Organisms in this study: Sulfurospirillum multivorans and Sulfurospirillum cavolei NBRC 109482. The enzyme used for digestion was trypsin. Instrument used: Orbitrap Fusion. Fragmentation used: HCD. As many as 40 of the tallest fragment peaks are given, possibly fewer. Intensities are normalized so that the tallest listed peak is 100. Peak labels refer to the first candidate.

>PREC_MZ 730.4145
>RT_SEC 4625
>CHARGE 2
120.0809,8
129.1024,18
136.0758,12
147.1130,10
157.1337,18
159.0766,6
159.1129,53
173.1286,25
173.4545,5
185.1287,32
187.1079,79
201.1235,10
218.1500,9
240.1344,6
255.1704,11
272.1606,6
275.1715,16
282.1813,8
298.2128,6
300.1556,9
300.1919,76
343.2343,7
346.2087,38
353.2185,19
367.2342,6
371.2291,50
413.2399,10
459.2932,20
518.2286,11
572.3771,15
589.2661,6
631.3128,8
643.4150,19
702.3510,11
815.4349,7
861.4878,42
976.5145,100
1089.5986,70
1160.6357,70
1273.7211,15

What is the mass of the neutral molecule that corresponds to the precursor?
In daltons, 1458.814, from (m/z − 1.00728) × 2.

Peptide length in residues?
The peptide is 15 residues long.

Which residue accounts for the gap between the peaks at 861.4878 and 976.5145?
That is a gap of 115.0267, so it matches aspartate (D) (residue mass 115.0269).

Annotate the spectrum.
976.5145 is y10+, 187.1079 is b2+, 300.1919 is b3+, 1089.5986 is y11+, 1160.6357 is y12+, 159.1129 is a2+, 371.2291 is b4+, 861.4878 is y9+, 346.2087 is y4+, 185.1287 is int IA, 459.2932 is y5+, 643.4150 is y7+, 353.2185 is b4-H2O+, 157.1337 is int IA-CO, 129.1024 is y1-H2O+, 275.1715 is y3+, 572.3771 is y6+, 1273.7211 is y13+, 413.2399 is int IALD, 201.1235 is y2-NH3+, 147.1130 is y1+, 218.1500 is y2+, 300.1556 is int ALD, 282.1813 is b3-H2O+, 343.2343 is a4+, 272.1606 is int SAL, 298.2128 is int IAL, 159.0766 is int SA

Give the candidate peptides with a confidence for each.
SVIALDMSALIAGAK
Confidence in the match: 0.99
Alternatives: n/a

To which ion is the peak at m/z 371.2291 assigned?
For m/z 371.2291, the assignment is b4+: the first 4 residues (SVIA), charge 1+.

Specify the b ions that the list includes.
b2, b3 and b4.

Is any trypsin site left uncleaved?
The peptide contains none.

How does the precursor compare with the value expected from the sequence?
Theoretical m/z 730.4131; mass error +1.9 ppm.